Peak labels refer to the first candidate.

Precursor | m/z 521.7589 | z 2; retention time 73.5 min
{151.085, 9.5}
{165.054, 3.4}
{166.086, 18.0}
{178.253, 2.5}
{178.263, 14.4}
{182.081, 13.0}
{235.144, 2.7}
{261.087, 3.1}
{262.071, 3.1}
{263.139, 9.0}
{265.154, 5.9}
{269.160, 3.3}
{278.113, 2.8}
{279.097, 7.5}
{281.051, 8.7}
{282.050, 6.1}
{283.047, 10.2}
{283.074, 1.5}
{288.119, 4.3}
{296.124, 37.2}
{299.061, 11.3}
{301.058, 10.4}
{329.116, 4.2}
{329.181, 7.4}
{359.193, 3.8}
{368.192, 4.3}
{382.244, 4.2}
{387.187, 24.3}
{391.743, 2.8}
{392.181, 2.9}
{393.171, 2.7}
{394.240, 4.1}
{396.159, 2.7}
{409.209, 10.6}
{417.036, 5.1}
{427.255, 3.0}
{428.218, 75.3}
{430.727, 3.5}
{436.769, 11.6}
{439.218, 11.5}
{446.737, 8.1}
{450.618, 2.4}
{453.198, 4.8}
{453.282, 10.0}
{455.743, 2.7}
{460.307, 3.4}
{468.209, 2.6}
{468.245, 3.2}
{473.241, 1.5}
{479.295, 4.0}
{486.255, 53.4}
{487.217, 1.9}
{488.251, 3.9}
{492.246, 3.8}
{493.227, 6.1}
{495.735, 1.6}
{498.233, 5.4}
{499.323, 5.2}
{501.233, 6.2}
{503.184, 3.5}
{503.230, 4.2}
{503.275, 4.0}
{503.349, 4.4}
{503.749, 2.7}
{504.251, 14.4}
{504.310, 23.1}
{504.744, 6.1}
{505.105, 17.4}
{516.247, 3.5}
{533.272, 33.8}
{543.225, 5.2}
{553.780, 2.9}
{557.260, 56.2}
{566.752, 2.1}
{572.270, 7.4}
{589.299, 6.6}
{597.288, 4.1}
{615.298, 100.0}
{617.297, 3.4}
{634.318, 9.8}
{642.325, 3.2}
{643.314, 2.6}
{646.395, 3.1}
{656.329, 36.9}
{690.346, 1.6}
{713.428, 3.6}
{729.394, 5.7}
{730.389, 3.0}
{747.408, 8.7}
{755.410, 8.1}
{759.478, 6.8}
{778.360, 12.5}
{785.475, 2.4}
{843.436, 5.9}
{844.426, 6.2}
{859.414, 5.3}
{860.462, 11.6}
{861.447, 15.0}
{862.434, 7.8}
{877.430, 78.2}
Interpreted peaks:
m/z 166.086: y1
m/z 235.144: int. YV-CO
m/z 263.139: int. YV
m/z 265.154: y2
m/z 288.119: b3
m/z 359.193: a4
m/z 387.187: b4
m/z 392.181: int. VEY
m/z 428.218: y3
m/z 468.245: b5-H2O
m/z 486.255: b5
m/z 557.260: y4
m/z 597.288: b6-H2O
m/z 615.298: b6
m/z 656.329: y5
m/z 778.360: b7
m/z 859.414: b8-H2O
m/z 877.430: b8
Possible sequences:
* SEAVVEYVF [firm]
Modified residues: none
Chemical formula: C49H71N9O16
Calculated monoisotopic mass: 1041.5019 Da
Error: +1.3 ppm
Taxon: Homo sapiens
Stretches of unproven order: S1-A3
Probably co-isolated: GLTNFTLNY, 2+, precursor 521.76. Ions: y1 182.081, y2 296.124, y3 409.209, b5 533.272, b6 634.318, b7 747.408, b8 861.447

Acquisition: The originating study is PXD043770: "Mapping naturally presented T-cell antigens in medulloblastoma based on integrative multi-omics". The sample material stems from Homo sapiens. Conditions of this sample: material: brain tumor tissue; clinical group: medulloblastoma; extract: HLA class I immunoprecipitation (W6/32). The samples were not digested with a protease. MS instrument: Orbitrap Fusion Lumos | fragmentation: CID.